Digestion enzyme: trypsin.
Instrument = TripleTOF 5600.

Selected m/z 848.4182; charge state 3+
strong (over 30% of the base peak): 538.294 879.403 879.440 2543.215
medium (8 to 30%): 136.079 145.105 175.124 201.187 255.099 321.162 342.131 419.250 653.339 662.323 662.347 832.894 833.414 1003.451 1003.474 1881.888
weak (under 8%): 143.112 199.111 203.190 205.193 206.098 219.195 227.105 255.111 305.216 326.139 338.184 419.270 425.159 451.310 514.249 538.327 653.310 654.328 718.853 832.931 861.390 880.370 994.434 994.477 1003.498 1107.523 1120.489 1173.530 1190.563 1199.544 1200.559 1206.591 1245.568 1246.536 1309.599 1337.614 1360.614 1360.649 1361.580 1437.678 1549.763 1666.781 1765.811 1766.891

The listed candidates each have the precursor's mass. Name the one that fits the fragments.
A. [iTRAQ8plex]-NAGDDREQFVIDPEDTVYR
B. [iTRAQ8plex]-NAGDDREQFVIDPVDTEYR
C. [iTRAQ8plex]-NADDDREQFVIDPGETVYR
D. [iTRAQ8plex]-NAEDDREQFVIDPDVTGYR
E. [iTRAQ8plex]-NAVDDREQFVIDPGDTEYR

A; [iTRAQ8plex]-NAGDDREQFVIDPEDTVYR. b and y ions matched to peaks: 14 for A, 12 for B, 4 for C, 2 for D and 2 for E.

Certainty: very strong, 99%
Matched peaks:
m/z 338.18: y2
m/z 538.29: y4
m/z 653.31: y5
m/z 879.40: y7
m/z 994.43: y8
m/z 1107.52: y9
m/z 1206.59: y10
m/z 1766.89: y14
m/z 1881.89: y15
m/z 419.25: b1
m/z 662.35: b4
m/z 1190.56: b8
m/z 1337.61: b9
m/z 718.85: b10²⁺
m/z 1549.76: b11
m/z 832.89: b12²⁺
m/z 1003.47: b15²⁺
m/z 861.39: y7-H2O
m/z 1173.53: b8-NH3
m/z 994.48: b15-H2O²⁺
m/z 2543.22: precursor
m/z 136.08: imm. Y